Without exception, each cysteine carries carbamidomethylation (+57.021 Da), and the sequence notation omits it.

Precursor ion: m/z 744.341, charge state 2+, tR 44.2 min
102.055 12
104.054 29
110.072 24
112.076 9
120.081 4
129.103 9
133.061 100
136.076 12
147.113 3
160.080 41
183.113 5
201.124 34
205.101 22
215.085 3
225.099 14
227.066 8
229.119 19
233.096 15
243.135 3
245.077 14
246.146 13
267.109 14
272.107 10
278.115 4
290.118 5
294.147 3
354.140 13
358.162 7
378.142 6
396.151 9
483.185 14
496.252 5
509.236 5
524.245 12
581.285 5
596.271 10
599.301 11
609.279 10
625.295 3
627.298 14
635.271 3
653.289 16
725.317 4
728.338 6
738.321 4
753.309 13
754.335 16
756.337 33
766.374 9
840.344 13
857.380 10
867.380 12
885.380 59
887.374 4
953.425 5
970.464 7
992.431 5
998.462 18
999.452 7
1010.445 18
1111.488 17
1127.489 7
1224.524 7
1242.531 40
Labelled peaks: 133.061 -> y1 +N | 246.146 -> y2 +L | 233.096 -> b2 +MT | 290.118 -> b3 +G | 627.298 -> b6 +LSH | 756.337 -> b7 +E | 885.380 -> b8 +E | 998.462 -> b9 +I | 1242.531 -> b11 +ED | 229.119 -> y2-NH3 | 215.085 -> b2-H2O | 272.107 -> b3-H2O | 609.279 -> b6-H2O | 738.321 -> b7-H2O | 1224.524 -> b11-H2O | 205.101 -> a2 | 599.301 -> a6 | 728.338 -> a7 | 857.380 -> a8 | 970.464 -> a9 | 183.113 -> internal LS-H2O | 201.124 -> internal LS | 225.099 -> internal SH | 227.066 -> internal ED-H2O | 243.135 -> internal EI | 245.077 -> internal ED | 267.109 -> internal HE | 354.140 -> internal SHE | 358.162 -> internal IED | 378.142 -> internal HEE-H2O | 396.151 -> internal HEE | 483.185 -> internal SHEE | 509.236 -> internal HEEI | 102.055 -> immonium E | 104.054 -> immonium M | 110.072 -> immonium H
Peptide: MTGLSHEEIEDLN
Confidence: secure
Mods: none; Explained intensity: 70%; Backbone bonds with an ion: 8 of 12; From protein: Transposase (putative) YhgA-like domain-containing protein (HMPREF9195_01921, A0AA87TEH1); Precursor neutral mass: 1486.667 Da; Order not shown by the fragments: M1-T2, L4-H6, E10-D11

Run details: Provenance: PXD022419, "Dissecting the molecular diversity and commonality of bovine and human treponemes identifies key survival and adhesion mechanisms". Conditions of this sample: material: cell pellet. The digestion used trypsin. Instrument of acquisition: Q Exactive.